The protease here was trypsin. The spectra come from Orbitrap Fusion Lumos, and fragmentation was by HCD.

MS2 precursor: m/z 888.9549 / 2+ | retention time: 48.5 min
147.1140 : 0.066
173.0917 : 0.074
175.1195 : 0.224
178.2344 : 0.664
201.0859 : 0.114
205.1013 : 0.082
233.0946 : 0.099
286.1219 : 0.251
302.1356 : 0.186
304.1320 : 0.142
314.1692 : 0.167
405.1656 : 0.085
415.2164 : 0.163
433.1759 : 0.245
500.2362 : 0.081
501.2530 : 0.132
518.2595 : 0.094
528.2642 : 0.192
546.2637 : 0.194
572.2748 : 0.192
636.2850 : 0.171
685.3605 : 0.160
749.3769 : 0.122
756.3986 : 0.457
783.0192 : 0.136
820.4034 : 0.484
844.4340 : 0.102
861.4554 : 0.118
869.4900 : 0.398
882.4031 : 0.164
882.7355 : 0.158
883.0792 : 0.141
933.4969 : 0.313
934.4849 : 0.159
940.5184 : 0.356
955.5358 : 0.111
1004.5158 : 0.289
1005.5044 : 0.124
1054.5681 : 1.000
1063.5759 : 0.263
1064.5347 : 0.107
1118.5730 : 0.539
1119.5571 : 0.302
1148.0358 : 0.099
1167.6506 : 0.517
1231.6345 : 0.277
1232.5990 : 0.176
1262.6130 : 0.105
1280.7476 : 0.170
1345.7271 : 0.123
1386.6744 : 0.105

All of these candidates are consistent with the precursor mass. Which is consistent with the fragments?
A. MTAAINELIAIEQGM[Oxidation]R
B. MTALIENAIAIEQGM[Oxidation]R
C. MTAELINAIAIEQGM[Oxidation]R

C - MTAELINAIAIEQGM[Oxidation]R.

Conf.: confident, 99%
Interpreted peaks:
mz,ion
175.1195,y(1) +R
636.2850,y(5)
820.4034,y(7) +AI
933.4969,y(8) +I
1004.5158,y(9) +A
1118.5730,y(10) +N
1231.6345,y(11) +I
233.0946,b(2) +MT
304.1320,b(3) +A
433.1759,b(4) +E
546.2637,b(5) +L
844.4340,b(8) +INA
756.3986,y(7)-CH4SO
869.4900,y(8)-CH4SO
1054.5681,y(10)-CH4SO
1167.6506,y(11)-CH4SO
286.1219,b(3)-H2O
205.1013,a(2)
302.1356,internal TAE